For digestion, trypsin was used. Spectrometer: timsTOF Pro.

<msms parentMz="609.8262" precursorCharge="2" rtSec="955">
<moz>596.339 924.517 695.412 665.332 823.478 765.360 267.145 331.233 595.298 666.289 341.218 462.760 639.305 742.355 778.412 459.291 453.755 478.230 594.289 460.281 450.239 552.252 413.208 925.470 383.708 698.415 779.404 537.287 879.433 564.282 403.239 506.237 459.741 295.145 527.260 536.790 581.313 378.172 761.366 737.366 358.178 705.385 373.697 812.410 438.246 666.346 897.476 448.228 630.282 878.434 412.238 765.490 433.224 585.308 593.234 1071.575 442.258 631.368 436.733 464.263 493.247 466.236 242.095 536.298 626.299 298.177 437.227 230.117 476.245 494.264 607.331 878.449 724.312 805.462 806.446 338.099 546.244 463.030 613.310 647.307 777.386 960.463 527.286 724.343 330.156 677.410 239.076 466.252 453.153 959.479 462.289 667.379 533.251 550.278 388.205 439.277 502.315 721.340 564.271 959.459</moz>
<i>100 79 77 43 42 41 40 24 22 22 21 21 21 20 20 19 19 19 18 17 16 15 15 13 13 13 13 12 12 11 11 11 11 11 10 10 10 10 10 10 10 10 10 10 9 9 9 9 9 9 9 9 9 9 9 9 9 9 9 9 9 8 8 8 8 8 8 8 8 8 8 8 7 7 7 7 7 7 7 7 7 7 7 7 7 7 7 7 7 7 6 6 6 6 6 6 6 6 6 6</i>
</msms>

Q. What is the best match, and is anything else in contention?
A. FFTQVHQAIK
Chance of being right: 99%

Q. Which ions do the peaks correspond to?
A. 267.15: a2+, 295.15: b2+, 331.23: y3+, 412.24: y7++, 442.26: y4-NH3+, 453.76: y8-H2O++, 459.29: y4+, 462.76: y8++, 466.24: internal TQVH, 476.25: internal FTQV, 493.25: internal QVHQ, 506.24: b4-H2O+, 527.29: y9-H2O++, 536.30: y9++, 536.79: b9++, 537.29: b9++ M+1, 695.41: y6+, 742.36: b6-H2O+, 806.45: y7-NH3+, 823.48: y7+, 924.52: y8+, 959.48: b8+, 1071.58: y9+

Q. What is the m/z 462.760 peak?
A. The annotation at m/z 462.760 is y8++, which stands for the last 8 residues (TQVHQAIK), charge 2+.